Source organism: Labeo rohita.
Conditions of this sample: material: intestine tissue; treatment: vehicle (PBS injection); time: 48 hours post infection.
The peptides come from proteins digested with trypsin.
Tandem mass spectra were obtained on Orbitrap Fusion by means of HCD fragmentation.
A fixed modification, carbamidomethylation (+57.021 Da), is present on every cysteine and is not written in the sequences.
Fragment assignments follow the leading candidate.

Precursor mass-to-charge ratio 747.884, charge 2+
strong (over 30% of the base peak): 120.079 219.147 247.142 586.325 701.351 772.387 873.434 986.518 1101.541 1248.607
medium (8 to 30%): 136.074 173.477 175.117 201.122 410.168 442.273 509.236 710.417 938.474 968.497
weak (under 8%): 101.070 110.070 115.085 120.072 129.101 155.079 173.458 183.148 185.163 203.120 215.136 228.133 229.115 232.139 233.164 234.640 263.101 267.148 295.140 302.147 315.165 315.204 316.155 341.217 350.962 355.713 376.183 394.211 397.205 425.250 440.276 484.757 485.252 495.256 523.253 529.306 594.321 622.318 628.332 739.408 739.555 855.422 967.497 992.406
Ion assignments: 873.434 y9; 219.147 a2; 247.142 b2; 772.387 y8; 120.079 imm. F; 586.325 y6; 1101.541 y11; 1248.607 y12; 701.351 y7; 986.518 y10; 509.236 b4; 410.168 internal-FFD; 442.273 y4; 175.117 y1; 201.122 internal-DI-28; 232.139 y2; 263.101 internal-FD; 267.148 internal-FF-28; 229.115 internal-DI; 855.422 y9-18; 594.321 a5; 295.140 internal-FF; 622.318 b5; 376.183 internal-FDI; 394.211 b3; 425.250 y4-17; 523.253 internal-FFDI; 529.306 y5; 484.757 y10-18(2+); 215.136 internal-IT; 485.252 y10-17(2+)
Candidates, best first:
- VFFDITAN[Deamidated]GSPIGR (0.99)
Mods: deamidation on N8
Molecular formula: C68H103N17O21
Explained intensity: 78%
From protein: Peptidyl-prolyl cis-trans isomerase (ROHU_024689, A0A498MHQ4)
Position in protein: 6-19
Precursor neutral mass: 1493.753 Da
Order taken from the database: V1-F2, P11-I12